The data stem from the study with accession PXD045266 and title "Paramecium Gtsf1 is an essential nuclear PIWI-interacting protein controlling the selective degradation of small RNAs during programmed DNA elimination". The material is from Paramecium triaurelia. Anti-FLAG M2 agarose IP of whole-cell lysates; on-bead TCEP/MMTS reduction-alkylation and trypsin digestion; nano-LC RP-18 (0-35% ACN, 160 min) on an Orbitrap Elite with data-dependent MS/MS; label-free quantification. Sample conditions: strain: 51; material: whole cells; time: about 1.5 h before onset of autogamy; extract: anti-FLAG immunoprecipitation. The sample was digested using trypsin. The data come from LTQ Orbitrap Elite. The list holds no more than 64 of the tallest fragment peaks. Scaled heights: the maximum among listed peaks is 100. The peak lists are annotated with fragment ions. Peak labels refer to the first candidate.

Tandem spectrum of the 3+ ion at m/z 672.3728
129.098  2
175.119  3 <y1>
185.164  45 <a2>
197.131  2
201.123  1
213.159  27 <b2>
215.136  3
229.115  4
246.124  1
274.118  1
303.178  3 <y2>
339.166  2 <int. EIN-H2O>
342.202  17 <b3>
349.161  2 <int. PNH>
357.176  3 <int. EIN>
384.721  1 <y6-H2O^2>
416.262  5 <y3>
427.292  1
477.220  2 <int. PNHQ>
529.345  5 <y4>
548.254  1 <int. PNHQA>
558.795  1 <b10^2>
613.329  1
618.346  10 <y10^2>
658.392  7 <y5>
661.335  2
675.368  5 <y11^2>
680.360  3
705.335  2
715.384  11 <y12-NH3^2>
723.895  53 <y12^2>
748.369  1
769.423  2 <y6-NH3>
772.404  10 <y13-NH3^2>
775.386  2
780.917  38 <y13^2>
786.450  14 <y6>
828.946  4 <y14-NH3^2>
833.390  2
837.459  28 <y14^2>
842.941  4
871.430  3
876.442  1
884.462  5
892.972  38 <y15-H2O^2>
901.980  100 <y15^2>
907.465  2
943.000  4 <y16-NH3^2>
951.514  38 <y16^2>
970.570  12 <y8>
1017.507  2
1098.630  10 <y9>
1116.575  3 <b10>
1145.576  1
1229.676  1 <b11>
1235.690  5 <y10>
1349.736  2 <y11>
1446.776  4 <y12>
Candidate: IVEINPNHQAIQELLQR
Confidence: 0.99
Modified residues: none | Calculated mass: 2014.0960 Da | Error: +0.3 ppm | Share of listed intensity explained: 91% | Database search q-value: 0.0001